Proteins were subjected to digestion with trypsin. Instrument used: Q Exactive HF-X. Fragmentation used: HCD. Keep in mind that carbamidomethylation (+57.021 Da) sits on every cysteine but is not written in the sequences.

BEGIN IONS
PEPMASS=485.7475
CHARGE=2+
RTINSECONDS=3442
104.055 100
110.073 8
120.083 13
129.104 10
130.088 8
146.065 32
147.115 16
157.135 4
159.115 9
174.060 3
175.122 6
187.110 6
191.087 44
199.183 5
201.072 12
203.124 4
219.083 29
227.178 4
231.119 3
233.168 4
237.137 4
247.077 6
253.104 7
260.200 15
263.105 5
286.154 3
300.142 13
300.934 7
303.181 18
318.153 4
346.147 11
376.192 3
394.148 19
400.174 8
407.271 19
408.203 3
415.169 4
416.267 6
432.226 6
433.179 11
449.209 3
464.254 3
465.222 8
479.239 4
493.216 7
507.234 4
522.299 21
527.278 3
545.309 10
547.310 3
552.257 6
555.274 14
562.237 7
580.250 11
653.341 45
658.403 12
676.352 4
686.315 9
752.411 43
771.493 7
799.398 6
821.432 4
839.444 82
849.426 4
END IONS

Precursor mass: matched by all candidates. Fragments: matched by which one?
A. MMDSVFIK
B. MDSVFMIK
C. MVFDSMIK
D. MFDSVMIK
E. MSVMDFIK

Option E: MSVMDFIK.

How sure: almost certain, 99%
Fragment assignments: {"imm M": 104.055, "y7": 839.444, "y5": 653.341, "a2": 191.087, "y6": 752.411, "b2": 219.083, "y4": 522.299, "y3": 407.271, "MDF internal": 394.148, "y1": 147.115, "y2": 260.200, "b3-H2O": 300.142, "imm F": 120.083, "b2-H2O": 201.072, "SVMD internal": 433.179, "VMD internal": 346.147, "y1-H2O": 129.104, "SV-CO internal": 159.115, "y1-NH3": 130.088, "VMDF internal": 493.216, "SV internal": 187.110, "MD internal": 247.077, "DF internal": 263.105, "b3": 318.153, "MDFI internal": 507.234, "y7-H2O": 821.432, "VM-CO internal": 203.124, "DFI internal": 376.192, "VM internal": 231.119}
Likely co-fragmented peptide: HGVNFMILLEQR [z=3] - y1 175.122, y2 303.181, b4 408.203, y3 432.226, y4 545.309, b5 555.274, b6 686.315, b7 799.398